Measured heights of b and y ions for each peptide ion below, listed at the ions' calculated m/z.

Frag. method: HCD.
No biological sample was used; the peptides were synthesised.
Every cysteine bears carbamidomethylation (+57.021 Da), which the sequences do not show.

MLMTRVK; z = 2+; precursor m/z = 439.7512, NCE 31
147.113 : 5 [y1]
245.132 : 18 [b2]
246.181 : 1 [y2]
317.164 : 1 [b5(2+)]
317.689 : 5 [y5(2+)]
374.231 : 9 [y6(2+)]
376.172 : 1 [b3]
402.282 : 3 [y3]
503.330 : 23 [y4]
633.321 : 3 [b5]
634.370 : 100 [y5]
732.390 : 1 [b6]
747.455 : 40 [y6]

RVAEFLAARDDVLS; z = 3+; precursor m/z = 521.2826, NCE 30
106.050 : 13 [y1]
219.134 : 7 [y2]
358.708 : 1 [b6(2+)]
456.257 : 4 [b4]
507.796 : 1 [b9(2+)]
565.309 : 2 [b10(2+)]
603.325 : 8 [b5]
622.823 : 100 [b11(2+)]
672.357 : 78 [b12(2+)]
704.357 : 1 [y6]
716.409 : 2 [b6]
728.899 : 32 [b13(2+)]
775.394 : 2 [y7]
787.446 : 1 [b7]
846.432 : 3 [y8]

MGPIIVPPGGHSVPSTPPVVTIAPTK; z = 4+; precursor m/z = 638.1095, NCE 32
147.113 : 29 [y1]
189.069 : 11 [b2]
286.122 : 24 [b3]
345.213 : 31 [y3]
399.206 : 46 [b4]
416.250 : 27 [y4]
463.289 : 8 [y9(2+)]
511.816 : 97 [y10(2+)]
529.334 : 11 [y5]
611.359 : 85 [b6]
630.382 : 51 [y6]
708.411 : 8 [b7]
729.451 : 57 [y7]
764.403 : 20 [b16(2+)]
828.519 : 22 [y8]
925.572 : 100 [y9]
960.524 : 12 [b20(2+)]
1022.624 : 16 [y10]
1242.666 : 15 [b13]

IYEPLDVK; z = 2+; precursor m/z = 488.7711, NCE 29
147.113 : 12 [y1]
246.181 : 35 [y2]
277.155 : 50 [b2]
286.176 : 3 [y5(2+)]
361.208 : 13 [y3]
406.197 : 6 [b3]
432.229 : 4 [y7(2+)]
474.292 : 5 [y4]
571.345 : 100 [y5]
700.388 : 74 [y6]
863.451 : 78 [y7]

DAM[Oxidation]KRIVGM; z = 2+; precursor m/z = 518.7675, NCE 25
150.058 : 23 [y1]
187.071 : 26 [b2]
207.080 : 35 [y2]
306.148 : 11 [y3]
334.107 : 15 [b3]
415.731 : 89 [b7(2+)]
425.736 : 50 [y7(2+)]
444.242 : 20 [b8(2+)]
461.254 : 100 [y8(2+)]
575.333 : 31 [y5]
618.303 : 12 [b5]
703.428 : 30 [y6]
731.387 : 17 [b6]
830.455 : 18 [b7]
850.464 : 13 [y7]
887.477 : 11 [b8]

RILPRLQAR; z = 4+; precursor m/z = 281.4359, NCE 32
175.119 : 58 [y1]
246.156 : 11 [y2]
270.192 : 92 [b2]
322.204 : 9 [y5(2+)]
370.730 : 100 [y6(2+)]
374.215 : 9 [y3]
487.299 : 38 [y4]

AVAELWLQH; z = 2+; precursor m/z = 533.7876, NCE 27
156.077 : 14 [y1]
171.113 : 54 [b2]
242.150 : 18 [b3]
284.135 : 14 [y2]
292.153 : 1 [y4(2+)]
348.695 : 5 [y5(2+)]
371.193 : 14 [b4]
397.219 : 23 [y3]
448.735 : 5 [y7(2+)]
484.277 : 6 [b5]
498.269 : 2 [y8(2+)]
583.299 : 46 [y4]
670.356 : 4 [b6]
696.383 : 40 [y5]
783.440 : 1 [b7]
825.425 : 26 [y6]
896.462 : 100 [y7]
995.531 : 1 [y8]

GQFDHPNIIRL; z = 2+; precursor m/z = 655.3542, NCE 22
132.102 : 5 [y1]
186.087 : 20 [b2]
288.203 : 12 [y2]
333.156 : 5 [b3]
401.287 : 8 [y3]
431.767 : 35 [y7(2+)]
448.183 : 8 [b4]
489.280 : 11 [y8(2+)]
562.814 : 42 [y9(2+)]
585.242 : 63 [b5]
589.807 : 51 [b10(2+)]
628.414 : 3 [y5]
725.467 : 100 [y6]
862.526 : 25 [y7]
909.421 : 6 [b8]
977.553 : 8 [y8]
1022.505 : 9 [b9]
1124.621 : 10 [y9]

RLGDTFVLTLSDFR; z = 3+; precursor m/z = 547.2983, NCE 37
175.119 : 11 [y1]
270.192 : 1 [b2]
319.169 : 1 [y5(2+)]
322.187 : 100 [y2]
327.214 : 1 [b3]
345.682 : 1 [b6(2+)]
395.216 : 1 [b7(2+)]
437.214 : 7 [y3]
442.241 : 24 [b4]
502.282 : 1 [b9(2+)]
524.246 : 34 [y4]
543.289 : 35 [b5]
637.330 : 29 [y5]
690.357 : 74 [b6]
738.378 : 48 [y6]
789.425 : 47 [b7]
851.462 : 25 [y7]
902.509 : 9 [b8]
950.531 : 3 [y8]
1003.557 : 2 [b9]